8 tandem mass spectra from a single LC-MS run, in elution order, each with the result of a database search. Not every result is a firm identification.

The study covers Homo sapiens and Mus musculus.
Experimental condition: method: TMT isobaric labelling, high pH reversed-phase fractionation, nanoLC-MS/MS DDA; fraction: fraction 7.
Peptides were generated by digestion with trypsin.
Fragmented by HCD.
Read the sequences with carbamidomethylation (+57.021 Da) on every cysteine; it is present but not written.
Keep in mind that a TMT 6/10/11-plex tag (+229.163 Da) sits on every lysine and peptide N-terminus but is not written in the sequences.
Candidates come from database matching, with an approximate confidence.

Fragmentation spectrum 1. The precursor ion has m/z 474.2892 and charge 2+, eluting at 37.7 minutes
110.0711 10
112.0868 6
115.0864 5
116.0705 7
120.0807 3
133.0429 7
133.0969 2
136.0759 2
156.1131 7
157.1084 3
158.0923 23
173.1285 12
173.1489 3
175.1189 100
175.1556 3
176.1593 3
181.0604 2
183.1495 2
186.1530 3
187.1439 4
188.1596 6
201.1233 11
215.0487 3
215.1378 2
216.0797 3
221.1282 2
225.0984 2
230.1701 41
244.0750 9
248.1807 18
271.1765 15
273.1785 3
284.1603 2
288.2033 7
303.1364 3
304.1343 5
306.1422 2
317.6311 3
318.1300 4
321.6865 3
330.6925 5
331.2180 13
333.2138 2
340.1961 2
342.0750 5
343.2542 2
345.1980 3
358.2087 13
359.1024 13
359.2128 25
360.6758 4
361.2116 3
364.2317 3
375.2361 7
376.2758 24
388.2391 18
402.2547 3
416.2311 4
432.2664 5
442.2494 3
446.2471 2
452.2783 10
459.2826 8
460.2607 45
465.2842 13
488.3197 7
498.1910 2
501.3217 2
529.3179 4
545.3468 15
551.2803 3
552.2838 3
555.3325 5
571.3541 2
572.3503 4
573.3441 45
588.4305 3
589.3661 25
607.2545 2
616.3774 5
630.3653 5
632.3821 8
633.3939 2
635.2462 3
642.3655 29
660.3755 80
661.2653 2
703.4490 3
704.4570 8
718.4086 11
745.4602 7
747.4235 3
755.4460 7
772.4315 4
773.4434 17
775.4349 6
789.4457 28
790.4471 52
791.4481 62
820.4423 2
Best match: no confident match

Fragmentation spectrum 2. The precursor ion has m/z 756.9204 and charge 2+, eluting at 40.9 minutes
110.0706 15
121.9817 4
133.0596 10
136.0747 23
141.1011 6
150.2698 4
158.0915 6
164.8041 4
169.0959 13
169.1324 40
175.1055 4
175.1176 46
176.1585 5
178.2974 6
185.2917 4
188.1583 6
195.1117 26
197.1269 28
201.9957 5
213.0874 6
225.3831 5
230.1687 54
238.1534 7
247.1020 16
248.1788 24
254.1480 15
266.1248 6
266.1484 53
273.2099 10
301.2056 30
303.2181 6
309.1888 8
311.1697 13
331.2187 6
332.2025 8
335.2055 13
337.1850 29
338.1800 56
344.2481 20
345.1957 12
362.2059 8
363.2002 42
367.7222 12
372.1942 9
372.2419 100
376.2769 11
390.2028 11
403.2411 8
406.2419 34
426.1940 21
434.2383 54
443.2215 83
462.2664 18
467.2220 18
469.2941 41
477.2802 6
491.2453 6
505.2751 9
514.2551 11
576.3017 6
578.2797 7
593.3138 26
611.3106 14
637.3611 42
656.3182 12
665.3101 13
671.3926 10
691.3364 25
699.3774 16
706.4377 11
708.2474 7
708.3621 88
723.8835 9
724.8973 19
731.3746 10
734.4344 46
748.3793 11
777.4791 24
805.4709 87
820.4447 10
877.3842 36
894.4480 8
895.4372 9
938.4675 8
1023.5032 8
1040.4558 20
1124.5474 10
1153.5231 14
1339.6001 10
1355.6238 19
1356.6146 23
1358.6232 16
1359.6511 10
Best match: none found

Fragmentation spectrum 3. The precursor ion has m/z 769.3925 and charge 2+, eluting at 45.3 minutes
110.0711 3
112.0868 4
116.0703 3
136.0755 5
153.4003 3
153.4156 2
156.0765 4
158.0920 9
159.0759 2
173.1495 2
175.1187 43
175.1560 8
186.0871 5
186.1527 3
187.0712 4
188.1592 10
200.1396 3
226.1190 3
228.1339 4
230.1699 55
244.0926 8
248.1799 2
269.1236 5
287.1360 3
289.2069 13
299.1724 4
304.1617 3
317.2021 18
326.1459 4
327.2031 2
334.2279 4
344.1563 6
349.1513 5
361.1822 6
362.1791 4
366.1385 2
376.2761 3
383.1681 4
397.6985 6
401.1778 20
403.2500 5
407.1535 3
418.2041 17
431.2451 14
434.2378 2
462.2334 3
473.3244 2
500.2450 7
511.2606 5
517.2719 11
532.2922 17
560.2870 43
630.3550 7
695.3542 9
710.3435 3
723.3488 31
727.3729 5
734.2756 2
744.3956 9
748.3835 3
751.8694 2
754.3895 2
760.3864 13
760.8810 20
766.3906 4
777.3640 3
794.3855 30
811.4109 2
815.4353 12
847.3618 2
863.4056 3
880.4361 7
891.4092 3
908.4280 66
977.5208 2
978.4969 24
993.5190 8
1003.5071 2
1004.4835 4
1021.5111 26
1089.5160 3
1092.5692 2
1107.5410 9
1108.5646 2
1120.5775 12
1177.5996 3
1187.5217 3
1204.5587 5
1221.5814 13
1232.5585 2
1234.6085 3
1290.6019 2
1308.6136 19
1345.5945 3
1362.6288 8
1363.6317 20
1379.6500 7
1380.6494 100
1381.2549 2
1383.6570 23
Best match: no peptide assigned

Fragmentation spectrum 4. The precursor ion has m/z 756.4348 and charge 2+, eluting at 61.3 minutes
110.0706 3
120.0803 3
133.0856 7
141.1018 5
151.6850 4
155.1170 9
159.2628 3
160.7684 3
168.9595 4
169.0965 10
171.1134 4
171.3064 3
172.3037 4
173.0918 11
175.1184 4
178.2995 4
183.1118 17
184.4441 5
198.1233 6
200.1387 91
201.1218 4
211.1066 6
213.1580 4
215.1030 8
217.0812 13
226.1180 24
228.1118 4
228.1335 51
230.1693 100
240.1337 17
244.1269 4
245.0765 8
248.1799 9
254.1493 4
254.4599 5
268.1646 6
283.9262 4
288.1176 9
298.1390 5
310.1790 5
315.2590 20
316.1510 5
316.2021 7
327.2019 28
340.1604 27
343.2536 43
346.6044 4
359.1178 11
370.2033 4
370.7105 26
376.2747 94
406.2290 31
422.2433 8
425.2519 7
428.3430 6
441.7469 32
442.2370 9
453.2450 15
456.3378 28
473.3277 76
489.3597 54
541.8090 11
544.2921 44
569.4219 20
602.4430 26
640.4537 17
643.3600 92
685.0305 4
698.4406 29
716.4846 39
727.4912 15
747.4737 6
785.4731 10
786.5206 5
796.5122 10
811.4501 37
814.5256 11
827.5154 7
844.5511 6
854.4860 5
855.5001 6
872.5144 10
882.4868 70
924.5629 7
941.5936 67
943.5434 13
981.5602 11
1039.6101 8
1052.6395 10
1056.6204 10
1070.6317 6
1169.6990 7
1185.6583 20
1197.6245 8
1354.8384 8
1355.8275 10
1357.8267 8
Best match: no confident match

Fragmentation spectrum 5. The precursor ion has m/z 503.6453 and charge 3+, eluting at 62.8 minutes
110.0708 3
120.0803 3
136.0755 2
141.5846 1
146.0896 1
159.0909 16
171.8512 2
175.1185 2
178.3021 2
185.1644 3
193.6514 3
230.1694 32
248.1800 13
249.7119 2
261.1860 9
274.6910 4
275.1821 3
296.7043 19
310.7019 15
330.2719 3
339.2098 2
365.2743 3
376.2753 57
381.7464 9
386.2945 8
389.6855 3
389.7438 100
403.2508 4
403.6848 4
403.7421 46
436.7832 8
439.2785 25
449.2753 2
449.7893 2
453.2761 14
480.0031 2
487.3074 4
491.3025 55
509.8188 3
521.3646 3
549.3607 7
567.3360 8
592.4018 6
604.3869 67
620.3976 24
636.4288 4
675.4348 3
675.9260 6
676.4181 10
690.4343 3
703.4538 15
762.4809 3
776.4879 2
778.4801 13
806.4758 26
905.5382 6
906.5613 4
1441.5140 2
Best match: no confident match

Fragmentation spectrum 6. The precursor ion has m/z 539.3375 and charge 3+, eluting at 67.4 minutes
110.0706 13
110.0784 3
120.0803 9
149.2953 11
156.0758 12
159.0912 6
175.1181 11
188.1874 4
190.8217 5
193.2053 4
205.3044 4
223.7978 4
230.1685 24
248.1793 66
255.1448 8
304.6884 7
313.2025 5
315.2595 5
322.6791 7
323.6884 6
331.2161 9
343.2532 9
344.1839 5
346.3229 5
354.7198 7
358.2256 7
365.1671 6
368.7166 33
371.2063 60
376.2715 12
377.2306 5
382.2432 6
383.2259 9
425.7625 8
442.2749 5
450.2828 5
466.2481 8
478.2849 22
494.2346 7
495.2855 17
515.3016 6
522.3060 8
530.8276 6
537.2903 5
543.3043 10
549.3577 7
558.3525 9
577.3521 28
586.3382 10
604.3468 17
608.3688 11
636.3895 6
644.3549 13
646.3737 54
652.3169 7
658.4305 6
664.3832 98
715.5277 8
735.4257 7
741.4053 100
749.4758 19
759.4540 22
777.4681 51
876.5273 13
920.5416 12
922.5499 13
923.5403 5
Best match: none found

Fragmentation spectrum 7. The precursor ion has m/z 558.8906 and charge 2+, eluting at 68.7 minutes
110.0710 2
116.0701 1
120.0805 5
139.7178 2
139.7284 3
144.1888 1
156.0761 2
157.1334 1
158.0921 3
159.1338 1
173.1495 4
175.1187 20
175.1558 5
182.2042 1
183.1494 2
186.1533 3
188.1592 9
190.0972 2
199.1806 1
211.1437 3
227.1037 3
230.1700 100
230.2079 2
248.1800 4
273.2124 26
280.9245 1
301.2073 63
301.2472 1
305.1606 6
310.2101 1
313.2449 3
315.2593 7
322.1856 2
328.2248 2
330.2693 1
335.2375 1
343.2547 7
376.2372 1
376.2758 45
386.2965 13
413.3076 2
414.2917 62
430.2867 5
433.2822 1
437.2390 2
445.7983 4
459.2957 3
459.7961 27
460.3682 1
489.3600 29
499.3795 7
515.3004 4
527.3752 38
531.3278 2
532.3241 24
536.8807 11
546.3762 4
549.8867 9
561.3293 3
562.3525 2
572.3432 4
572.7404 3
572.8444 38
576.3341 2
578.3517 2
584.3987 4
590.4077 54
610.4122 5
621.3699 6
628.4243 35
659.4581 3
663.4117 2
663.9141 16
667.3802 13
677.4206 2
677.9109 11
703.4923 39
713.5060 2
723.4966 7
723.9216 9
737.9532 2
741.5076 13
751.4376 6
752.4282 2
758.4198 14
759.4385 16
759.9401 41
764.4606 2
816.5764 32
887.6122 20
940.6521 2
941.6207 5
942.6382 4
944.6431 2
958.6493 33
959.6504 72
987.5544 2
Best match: no peptide assigned

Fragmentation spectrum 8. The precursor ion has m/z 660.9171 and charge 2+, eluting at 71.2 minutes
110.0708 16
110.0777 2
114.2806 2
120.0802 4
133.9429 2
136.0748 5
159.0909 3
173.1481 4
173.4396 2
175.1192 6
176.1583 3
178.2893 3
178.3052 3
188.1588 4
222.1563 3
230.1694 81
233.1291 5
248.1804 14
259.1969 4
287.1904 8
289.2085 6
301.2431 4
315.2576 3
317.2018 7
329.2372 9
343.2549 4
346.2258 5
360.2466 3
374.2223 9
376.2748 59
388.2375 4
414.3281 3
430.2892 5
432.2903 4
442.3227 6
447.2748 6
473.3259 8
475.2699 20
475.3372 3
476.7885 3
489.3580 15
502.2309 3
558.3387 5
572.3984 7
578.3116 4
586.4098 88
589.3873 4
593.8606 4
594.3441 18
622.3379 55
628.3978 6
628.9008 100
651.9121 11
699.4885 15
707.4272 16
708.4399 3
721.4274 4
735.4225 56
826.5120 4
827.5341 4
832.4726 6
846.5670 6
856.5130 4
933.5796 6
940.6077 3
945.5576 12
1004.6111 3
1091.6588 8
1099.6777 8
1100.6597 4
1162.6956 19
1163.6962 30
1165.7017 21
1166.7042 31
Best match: GSTFLPLK, moderate, 75%; alternatively STGFIPIK, very low, 20%
More than one peptide fits the precursor and some of the fragments.
Assigned peaks, assuming the first: [(120.0802, "imm F"), (230.1694, "tag ion"), (259.1969, "a1"), (287.1904, "b1"), (346.2258, "a2"), (374.2223, "b2"), (376.2748, "y1"), (447.2748, "a3"), (475.2699, "b3"), (489.3580, "y2"), (586.4098, "y3"), (594.3441, "a4"), (622.3379, "b4"), (651.9121, "prec-H2O++"), (699.4885, "y4"), (707.4272, "a5"), (735.4225, "b5"), (832.4726, "b6"), (846.5670, "y5"), (945.5576, "b7")]